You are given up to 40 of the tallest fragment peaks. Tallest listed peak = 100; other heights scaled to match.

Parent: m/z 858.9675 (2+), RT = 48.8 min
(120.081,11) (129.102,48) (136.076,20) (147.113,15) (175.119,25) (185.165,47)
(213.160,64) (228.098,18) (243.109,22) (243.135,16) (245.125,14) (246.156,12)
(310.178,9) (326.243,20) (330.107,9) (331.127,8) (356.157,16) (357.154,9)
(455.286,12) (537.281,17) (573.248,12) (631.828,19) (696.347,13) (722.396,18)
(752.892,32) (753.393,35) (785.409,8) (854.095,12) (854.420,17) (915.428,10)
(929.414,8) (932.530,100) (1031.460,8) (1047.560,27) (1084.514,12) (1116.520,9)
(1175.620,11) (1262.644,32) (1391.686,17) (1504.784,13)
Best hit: VILESQDPLGKYQAR (confidence 99%)
PTMs: none
Formula: C76H125N21O24
Calculated monoisotopic mass: 1715.9206 Da
Matched intensity: 69%
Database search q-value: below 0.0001
From protein: tRNA pseudouridine synthase-like 1 (Pusl1, A2ADA5)
Species: Mus musculus
Observed mass: 1715.920 Da
Residues the ladder does not order: V1-I2, P8-L9, G10-K11, Y12-Q13
Annotated peaks: {"136.076": "imm(Y)", "175.119": "y_1", "185.165": "a_2", "213.160": "b_2", "243.135": "internal LE", "246.156": "y_2", "326.243": "b_3", "331.127": "internal SQD", "455.286": "b_4", "537.281": "y_4", "631.828": "y_11++", "696.347": "y_12++", "722.396": "y_6", "752.892": "y_13++", "753.393": "y_13++ 13C", "785.409": "b_7", "932.530": "y_8", "1047.560": "y_9", "1175.620": "y_10", "1262.644": "y_11", "1391.686": "y_12", "1504.784": "y_13"}

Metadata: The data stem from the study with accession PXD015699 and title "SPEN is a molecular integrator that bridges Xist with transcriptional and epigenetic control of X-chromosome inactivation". The specimen is from Mus musculus. Experimental condition: material: nuclear extract; extract: GFP-trap immunoprecipitate. enzyme=trypsin. Instrument: Q Exactive HF-X, HCD.